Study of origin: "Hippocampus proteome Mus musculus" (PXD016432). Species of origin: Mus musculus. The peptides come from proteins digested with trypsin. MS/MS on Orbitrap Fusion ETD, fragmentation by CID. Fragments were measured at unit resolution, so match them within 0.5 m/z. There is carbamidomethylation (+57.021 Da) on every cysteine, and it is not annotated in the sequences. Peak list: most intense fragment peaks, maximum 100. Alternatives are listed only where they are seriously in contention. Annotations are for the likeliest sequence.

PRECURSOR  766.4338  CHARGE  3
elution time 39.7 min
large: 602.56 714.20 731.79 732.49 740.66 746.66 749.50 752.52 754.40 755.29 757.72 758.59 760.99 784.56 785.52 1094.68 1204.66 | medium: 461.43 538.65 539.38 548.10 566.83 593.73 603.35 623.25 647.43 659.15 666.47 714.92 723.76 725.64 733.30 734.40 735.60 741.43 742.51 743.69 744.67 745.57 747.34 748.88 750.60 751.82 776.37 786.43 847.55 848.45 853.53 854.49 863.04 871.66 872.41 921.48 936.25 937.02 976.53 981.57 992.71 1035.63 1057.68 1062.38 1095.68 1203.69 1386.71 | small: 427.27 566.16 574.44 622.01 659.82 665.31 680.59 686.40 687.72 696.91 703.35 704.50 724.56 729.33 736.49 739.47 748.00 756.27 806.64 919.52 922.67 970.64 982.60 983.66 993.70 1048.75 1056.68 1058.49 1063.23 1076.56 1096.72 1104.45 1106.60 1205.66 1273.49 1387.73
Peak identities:
  574.44 y5
  784.56 y7
  921.48 y8
  1035.63 y9
  1106.60 y10
  1203.69 y11
  602.56 y11^2
  659.15 y12^2
  936.25 y17^2
  427.27 b3
  853.53 b7
  981.57 b8
  1094.68 b9
  548.10 b9^2
  757.72 b13^2
  1062.38 b19^2
  1076.56 b9-H2O
  461.43 y4 or y8^2
  785.52 y7 M+1
  922.67 y8 M+1
  982.60 b8 M+1
  1095.68 b9 M+1
Proposed sequence: [Carbamyl]-QVRPVTEKLPANHPLLTGQR
Certainty: 80%